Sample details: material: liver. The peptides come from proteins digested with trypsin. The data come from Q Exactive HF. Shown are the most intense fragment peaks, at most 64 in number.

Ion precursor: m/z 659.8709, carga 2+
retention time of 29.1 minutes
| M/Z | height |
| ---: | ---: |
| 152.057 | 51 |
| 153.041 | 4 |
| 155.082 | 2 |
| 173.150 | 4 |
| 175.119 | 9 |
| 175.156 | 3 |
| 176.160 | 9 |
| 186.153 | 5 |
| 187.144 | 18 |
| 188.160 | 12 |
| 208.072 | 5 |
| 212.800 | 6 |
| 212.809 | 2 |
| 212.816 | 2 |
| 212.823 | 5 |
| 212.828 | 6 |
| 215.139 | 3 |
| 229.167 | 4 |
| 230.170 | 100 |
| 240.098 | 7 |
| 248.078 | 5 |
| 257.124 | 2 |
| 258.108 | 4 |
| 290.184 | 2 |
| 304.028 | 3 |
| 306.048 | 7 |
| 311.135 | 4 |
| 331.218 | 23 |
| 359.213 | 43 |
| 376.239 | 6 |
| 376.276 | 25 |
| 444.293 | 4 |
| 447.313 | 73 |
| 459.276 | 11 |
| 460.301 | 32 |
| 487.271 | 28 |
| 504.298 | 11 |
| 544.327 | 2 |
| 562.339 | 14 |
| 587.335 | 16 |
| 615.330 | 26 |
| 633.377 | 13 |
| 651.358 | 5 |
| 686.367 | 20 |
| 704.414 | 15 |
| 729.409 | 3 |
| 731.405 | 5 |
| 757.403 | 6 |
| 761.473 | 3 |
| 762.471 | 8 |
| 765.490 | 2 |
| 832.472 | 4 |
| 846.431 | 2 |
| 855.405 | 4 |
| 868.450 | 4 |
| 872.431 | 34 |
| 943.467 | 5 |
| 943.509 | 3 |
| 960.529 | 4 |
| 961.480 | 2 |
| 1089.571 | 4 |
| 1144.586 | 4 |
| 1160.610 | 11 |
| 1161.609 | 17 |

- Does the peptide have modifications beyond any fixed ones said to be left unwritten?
  Yes, it carries a TMT 6/10/11-plex tag on the N-terminus and a TMT 6/10/11-plex tag on K8.

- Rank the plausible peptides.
  (+229.16)-EQQAADAK(+229.16) [99%]

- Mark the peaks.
  230.170 [intact tag]; 257.124 [internal-QQ]; 258.108 [internal-AAD]; 331.218 [a1]; 359.213 [b1]; 376.276 [y1]; 447.313 [y2]; 459.276 [a2]; 487.271 [b2]; 544.327 [y3-H2O]; 562.339 [y3]; 587.335 [a3]; 615.330 [b3]; 633.377 [y4]; 651.358 [prec-NH3++]; 686.367 [b4]; 704.414 [y5]; 729.409 [a5]; 757.403 [b5]; 832.472 [y6]; 855.405 [b6-NH3]; 872.431 [b6]; 943.467 [b7]; 943.509 [y7-NH3]; 960.529 [y7]